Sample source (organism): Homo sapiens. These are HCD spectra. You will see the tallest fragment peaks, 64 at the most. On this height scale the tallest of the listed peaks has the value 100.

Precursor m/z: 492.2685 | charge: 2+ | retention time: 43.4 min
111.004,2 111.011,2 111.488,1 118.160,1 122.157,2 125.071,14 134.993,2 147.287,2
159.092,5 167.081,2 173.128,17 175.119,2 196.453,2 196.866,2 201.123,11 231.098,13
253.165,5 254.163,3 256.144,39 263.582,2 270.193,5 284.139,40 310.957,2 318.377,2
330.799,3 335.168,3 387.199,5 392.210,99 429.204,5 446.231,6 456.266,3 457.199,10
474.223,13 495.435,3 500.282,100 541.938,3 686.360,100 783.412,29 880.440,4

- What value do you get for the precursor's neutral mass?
  982.522 Da, from (m/z − 1.00728) × 2.

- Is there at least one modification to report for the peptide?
  No, none to report.

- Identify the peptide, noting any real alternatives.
  LSPWIRPD (confidence 0.99)

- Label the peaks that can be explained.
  [(231.098, "y2"), (387.199, "y3"), (500.282, "y4"), (686.360, "y5"), (783.412, "y6"), (392.210, "y6++"), (201.123, "b2"), (335.168, "y5-NH3++"), (173.128, "a2"), (254.163, "RP internal"), (256.144, "PW-CO internal"), (270.193, "IR internal"), (284.139, "PW internal"), (159.092, "W immonium")]

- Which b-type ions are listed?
  b2.

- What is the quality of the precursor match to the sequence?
  Referenced to the computed m/z of 492.2691, the error is -1.2 ppm.